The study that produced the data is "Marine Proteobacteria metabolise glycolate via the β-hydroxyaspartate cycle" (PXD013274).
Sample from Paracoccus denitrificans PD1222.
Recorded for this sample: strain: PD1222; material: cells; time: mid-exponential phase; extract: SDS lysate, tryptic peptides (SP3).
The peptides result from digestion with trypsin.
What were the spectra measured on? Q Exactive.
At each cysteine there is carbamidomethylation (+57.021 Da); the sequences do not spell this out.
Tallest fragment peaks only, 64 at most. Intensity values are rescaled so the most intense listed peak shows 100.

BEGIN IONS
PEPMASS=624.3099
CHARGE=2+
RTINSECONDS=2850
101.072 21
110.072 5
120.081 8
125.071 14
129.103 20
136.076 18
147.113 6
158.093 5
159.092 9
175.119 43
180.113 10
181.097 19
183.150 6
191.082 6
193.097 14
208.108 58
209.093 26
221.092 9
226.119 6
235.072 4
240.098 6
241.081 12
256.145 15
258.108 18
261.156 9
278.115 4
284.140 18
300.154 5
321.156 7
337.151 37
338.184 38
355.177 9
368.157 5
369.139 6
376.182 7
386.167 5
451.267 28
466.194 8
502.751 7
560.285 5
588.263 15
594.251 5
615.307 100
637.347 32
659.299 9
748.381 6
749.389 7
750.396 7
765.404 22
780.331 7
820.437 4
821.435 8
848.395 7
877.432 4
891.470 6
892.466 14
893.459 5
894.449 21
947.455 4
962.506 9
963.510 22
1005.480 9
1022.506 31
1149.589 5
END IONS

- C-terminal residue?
  Arginine, R.

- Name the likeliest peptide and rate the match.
  QPQEQWLYR
Chance of being right: 99%

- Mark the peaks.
  175.119: y1
338.184: y2
451.267: y3
637.347: y4
765.404: y5
894.449: y6
1022.506: y7
560.285: y8^2
226.119: b2
158.093: y1-NH3
321.156: y2-NH3
748.381: y5-NH3
1005.480: y7-NH3
502.751: y7-H2O^2
208.108: b2-H2O
209.093: b2-NH3
337.151: b3-NH3
466.194: b4-NH3
594.251: b5-NH3
780.331: b6-NH3
101.072: a1
615.307: precursor-H2O^2
240.098: int(QE-H2O)
258.108: int(QE)
368.157: int(QEQ-H2O)
386.167: int(QEQ)
136.076: imm(Y)
159.092: imm(W)

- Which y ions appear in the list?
  y1, y2, y3, y4, y5, y6, y7 and y8.

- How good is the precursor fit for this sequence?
  Compared with the calculated m/z (624.3120), the error amounts to -3.4 ppm.

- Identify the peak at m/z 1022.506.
  m/z 1022.506 corresponds to y7, i.e. the last 7 residues (QEQWLYR), charge 1+.